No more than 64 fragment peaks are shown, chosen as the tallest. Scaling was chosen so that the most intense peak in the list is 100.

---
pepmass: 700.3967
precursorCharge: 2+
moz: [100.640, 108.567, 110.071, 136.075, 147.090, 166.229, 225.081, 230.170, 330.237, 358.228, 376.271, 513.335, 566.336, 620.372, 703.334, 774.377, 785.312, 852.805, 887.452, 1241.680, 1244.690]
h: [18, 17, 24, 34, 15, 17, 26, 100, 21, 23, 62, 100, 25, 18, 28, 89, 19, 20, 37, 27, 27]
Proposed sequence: [TMT6plex]-QC[Carbamidomethyl]NAAIHK[TMT6plex]
Conf.: 99%
Runners-up: -
Modified residues: a TMT 6/10/11-plex tag on the N-terminus, carbamidomethylation on C2 and a TMT 6/10/11-plex tag on K8 | Matched intensity: 65% | Bond coverage: 5 of 7 | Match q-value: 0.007
Matched peaks: {"110.071": "H immonium", "230.170": "whole tag", "330.237": "a1+", "358.228": "b1+", "376.271": "y1+", "513.335": "y2+", "703.334": "b4+", "774.377": "b5+", "887.452": "b6+"}

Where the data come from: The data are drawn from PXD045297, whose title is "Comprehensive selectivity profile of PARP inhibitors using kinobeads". Species of origin: Homo sapiens. Kinobeads competition pull-down with PARP inhibitors (olaparib, talazoparib, niraparib) in a lysate mix of human cell lines and placenta, in a 9-point dose-response with TMT quantification. The aim is to find kinase off-targets of each inhibitor. The sample: material: lysate mix of HEK293, K-562, HepG2 cells and placenta; method: kinobeads pull-down, TMT labelled. Proteolytic enzyme: trypsin.